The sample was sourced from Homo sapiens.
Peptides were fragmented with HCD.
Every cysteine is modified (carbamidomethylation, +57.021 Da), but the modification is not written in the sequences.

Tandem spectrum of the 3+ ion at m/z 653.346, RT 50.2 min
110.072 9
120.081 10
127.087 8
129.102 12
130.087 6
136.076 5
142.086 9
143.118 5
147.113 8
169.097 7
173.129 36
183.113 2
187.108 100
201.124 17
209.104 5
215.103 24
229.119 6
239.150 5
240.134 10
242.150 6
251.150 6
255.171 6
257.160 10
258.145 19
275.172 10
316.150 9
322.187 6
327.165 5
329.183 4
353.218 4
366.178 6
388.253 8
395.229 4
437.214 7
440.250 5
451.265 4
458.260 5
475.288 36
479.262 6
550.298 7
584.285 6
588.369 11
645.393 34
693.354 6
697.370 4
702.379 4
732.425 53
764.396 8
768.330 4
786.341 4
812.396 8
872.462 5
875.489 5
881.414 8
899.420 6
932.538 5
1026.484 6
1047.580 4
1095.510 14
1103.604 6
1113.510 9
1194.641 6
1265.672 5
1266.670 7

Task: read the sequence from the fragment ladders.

The precursor's neutral mass is 1957.016 Da, given m/z 653.346 and charge 3+.

y ladder from the C-terminus, baseline water + proton = 19.018:
y1 147.113: +128.095 = K
y2 275.172: +128.059 = Q
y3 388.253: +113.081 = L/I
y4 475.288: +87.035 = S
y5 588.369: +113.081 = L/I
y6 645.393: +57.024 = G
y7 732.425: +87.032 = S
y9 932.538: +200.113 = maybe L/I + S, or T + V; order not shown
y10 1047.580: +115.042 = D
y11 1194.641: +147.061 = F
y12 1265.672: +71.031 = A
From the final y ion to the full peptide (MH+): 692.35 = a stretch of undetermined residues

Starting from a proton (1.007), the b series reads from the N-terminus:
b2 215.103: +214.096 = maybe D + V; order not shown
b 693.354: +478.251 = a stretch of undetermined residues
b 764.396: +71.042 = A
b 1026.484: +262.088 = maybe D + F, or M + M; order not shown
b 1113.510: +87.026 = S

The complement of y 732.425 lies 113.10 from b 1113.510: L/I

Putting the steps together: {214.096}{478.251}AFDSLSGLSLQK. This is not a full sequence. L = Leu or Ile.

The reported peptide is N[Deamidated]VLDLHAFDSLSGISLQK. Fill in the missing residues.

Gap 214.096 -> N[Deamidated]V (214.095)
Gap 478.251 -> LDLH (478.254)
Calculated mass 1957.016 Da; observed 1957.016 Da.

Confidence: 99%
Fragment ions: imm. H at 110.072, imm. F at 120.081, y1-H2O at 129.102, y1-NH3 at 130.087, y1 at 147.113, internal SL-CO at 173.129, internal SL-H2O at 183.113, a2 at 187.108, internal SL at 201.124, internal HA at 209.104, b2 at 215.103, internal LD at 229.119, internal LQ at 242.150, internal LH at 251.150, y2-H2O at 257.160, y2-NH3 at 258.145, y2 at 275.172, internal DSL at 316.150, internal LHA at 322.187, internal SLQ at 329.183, internal DLH at 366.178, y3 at 388.253, internal DLHA at 437.214, y4-NH3 at 458.260, y4 at 475.288, internal LDLH at 479.262, y5 at 588.369, y6 at 645.393, b6 at 693.354, y7 at 732.425, b7 at 764.396, y16++ at 872.462, y9 at 932.538, b9 at 1026.484, y10 at 1047.580, b10-H2O at 1095.510, b10 at 1113.510, y11 at 1194.641, y12 at 1265.672, y12 isotope at 1266.670